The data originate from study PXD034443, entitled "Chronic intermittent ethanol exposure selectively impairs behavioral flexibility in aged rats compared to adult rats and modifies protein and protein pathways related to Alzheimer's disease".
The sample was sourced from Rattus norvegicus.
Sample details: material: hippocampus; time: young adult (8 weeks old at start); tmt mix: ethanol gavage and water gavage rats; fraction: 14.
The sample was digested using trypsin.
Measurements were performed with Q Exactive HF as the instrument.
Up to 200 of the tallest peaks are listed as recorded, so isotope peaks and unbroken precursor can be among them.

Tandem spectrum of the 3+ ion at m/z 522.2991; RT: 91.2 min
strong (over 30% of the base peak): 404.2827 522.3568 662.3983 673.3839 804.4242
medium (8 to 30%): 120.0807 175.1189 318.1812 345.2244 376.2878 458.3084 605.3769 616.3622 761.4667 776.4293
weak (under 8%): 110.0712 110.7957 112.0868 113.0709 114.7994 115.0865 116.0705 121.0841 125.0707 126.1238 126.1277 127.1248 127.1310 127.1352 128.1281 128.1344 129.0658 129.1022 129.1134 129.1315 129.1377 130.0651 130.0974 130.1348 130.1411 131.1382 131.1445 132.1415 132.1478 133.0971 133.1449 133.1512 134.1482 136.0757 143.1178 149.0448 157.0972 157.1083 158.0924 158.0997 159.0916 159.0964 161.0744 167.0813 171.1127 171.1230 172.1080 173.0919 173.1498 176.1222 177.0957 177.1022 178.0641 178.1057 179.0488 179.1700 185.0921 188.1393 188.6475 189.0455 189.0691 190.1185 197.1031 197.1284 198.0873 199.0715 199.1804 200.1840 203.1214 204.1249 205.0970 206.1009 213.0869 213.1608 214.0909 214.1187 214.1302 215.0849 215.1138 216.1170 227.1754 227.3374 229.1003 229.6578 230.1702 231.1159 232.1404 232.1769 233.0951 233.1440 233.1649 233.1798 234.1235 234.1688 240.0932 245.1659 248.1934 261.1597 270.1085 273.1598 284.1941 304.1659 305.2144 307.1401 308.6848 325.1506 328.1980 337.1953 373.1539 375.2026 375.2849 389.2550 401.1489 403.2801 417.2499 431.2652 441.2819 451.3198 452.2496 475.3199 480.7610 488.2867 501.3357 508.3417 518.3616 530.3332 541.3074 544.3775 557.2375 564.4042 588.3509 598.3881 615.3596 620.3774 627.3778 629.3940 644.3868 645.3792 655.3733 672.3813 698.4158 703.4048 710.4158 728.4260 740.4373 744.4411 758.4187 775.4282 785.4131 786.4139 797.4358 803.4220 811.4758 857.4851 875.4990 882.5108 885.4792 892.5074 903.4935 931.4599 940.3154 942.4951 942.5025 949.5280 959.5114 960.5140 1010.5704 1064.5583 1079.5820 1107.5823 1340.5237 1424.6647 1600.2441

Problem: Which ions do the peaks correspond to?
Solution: imm. R-NH3 (112.0868); imm. F (120.0807); imm. F isotope (121.0841); tag reporter (126.1238); tag reporter (126.1277); tag reporter (127.1248); tag reporter (127.1310); tag reporter (127.1352); tag reporter (128.1281); tag reporter (128.1344); internal VG-CO (129.1022); imm. R (129.1134); tag reporter (129.1315); tag reporter (129.1377); tag reporter (130.1348); tag reporter (130.1411); tag reporter (131.1382); tag reporter (131.1445); tag reporter (132.1415); tag reporter (132.1478); tag reporter (133.1449); tag reporter (133.1512); tag reporter (134.1482); internal IG-CO (143.1178); internal VG (157.0972); y1-H2O (157.1083); y1-NH3 (158.0924); internal VG isotope (158.0997); y1-NH3 isotope (159.0964); internal GM-CO (161.0744); internal IG (171.1127); y1 (175.1189); y1 isotope (176.1222); internal GF-CO (177.1022); internal GF-CO isotope (178.1057); internal PD-CO (185.0921); internal GM (189.0691); internal II-CO (199.1804); internal II-CO isotope (200.1840); internal MV-CO (203.1214); internal MV-CO isotope (204.1249); internal GF (205.0970); internal GF isotope (206.1009); internal PD (213.0869); internal PD isotope (214.0909); y2-H2O (214.1302); y2-NH3 (215.1138); y2-NH3 isotope (216.1170); internal II (227.1754); y4++ (229.6578); internal MV (231.1159); y2 (232.1404); y2 isotope (233.1440); internal FI-CO (233.1649); internal FI-CO isotope (234.1688); internal FI (261.1597); internal PDG (270.1085); internal IIG (284.1941); internal VGF (304.1659); intact tag (305.2144); internal GFI (318.1812); y3-NH3 (328.1980); y3 (345.2244); a1 (376.2878); internal PDGM (401.1489); b1 (404.2827); internal VGFI (417.2499); internal GFII (431.2652); y4-NH3 (441.2819); y4 (458.3084); b2 (501.3357); internal PDGMVG (557.2375); y5-NH3 (588.3509); y5 (605.3769); b3 (616.3622); b4-H2O (655.3733); y6 (662.3983); b4 (673.3839); y7-NH3 (744.4411); y7 (761.4667); a5 (776.4293); b5-H2O (786.4139); b5 (804.4242); a6 (875.4990); b6-H2O (885.4792); y8 (892.5074); b6 (903.4935); b7-H2O (942.5025); y9 (949.5280); b7 (960.5140); y10 (1064.5583); a8 (1079.5820); b8 (1107.5823)

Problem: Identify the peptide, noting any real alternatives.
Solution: [+304.2071]-VPDGMVGFIIGR, 0.99

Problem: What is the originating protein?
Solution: Far upstream element-binding protein 1 (Fubp1, Q32PX7), residues 102 to 113.

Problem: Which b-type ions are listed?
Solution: b1, b2, b3, b4, b5, b6, b7 and b8.